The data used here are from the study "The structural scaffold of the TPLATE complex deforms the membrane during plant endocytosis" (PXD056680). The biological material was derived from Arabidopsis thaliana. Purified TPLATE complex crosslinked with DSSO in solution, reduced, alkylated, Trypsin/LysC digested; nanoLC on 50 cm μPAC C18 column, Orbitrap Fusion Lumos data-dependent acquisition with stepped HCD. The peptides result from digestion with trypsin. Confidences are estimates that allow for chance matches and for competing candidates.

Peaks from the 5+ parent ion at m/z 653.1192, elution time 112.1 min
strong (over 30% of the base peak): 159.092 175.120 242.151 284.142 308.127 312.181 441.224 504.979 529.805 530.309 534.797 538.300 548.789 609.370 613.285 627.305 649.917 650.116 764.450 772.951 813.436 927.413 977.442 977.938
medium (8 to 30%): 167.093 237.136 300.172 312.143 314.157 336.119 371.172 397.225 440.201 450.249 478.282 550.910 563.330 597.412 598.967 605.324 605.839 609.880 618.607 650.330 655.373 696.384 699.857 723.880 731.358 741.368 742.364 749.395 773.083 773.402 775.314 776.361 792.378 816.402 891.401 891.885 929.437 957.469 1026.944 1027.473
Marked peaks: 159.092 = Imm-W, 627.305 = y4, 312.181 = y2, 813.436 = b7, 441.224 = y3, 977.938 = y16 2+ iso1, 927.413 = y6, 242.151 = b2, 175.120 = y1, 548.789 = b9 2+, 977.442 = y16 2+, 891.401 = y14 2+, 605.324 = b10 2+, 478.282 = b4, 696.384 = b12-H2O 2+, 371.172 = y5 2+, 397.225 = internal PWL, 314.157 = y4 2+, 776.361 = y12 2+, 1026.944 = y17 2+
Best hit: IQVHPTHPWLVTADDSDHVSVWNWEHR
Probability correct: 99%
Modified residues: none | Elemental formula: C148H209N43O42 | Backbone bonds with an ion: 14 of 26